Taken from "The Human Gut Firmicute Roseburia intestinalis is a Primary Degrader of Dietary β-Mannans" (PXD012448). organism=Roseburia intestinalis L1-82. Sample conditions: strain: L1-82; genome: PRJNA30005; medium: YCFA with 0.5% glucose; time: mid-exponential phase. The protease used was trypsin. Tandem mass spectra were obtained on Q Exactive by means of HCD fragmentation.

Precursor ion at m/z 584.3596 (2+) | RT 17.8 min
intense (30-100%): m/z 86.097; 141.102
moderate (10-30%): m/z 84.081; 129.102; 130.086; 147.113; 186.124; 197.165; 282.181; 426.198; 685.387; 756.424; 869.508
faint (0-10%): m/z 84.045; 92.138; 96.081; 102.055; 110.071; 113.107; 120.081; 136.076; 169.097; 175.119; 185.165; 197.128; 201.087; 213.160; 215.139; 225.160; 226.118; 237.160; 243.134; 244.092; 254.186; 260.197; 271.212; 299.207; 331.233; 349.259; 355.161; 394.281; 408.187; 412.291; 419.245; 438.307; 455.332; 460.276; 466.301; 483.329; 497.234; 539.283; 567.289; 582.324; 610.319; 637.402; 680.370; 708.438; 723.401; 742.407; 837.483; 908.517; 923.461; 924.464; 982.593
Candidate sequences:
1. K[+57.0215]LLAPGAEAIK - 70%
2. [+57.0215]-KLLAPGAEAIK - 15%
Protein match: Fructose-1,6-bisphosphate aldolase, class II (fba, C7G5D8)
Organism: Roseburia intestinalis
Neutral mass: 1166.705 Da
Assignments, taking the likeliest candidate:
84.045: immonium E-18
84.081: immonium K-17
86.097: immonium L/I
102.055: immonium E
129.102: y(1)-18
130.086: y(1)-17
141.102: internal AP-28
147.113: y(1)
169.097: internal AP
201.087: internal AE
226.118: internal APG
260.197: y(2)
271.212: a(2)
282.181: b(2)-17
299.207: b(2)
331.233: y(3)
355.161: internal PGAE
394.281: b(3)-18
412.291: b(3)
419.245: b(8)^2
426.198: internal PGAEA
455.332: a(4)
460.276: y(4)
466.301: b(4)-17
483.329: b(4)
539.283: internal PGAEAI
637.402: b(6)
685.387: y(7)
708.438: b(7)
756.424: y(8)
837.483: b(8)
869.508: y(9)
908.517: b(9)
982.593: y(10)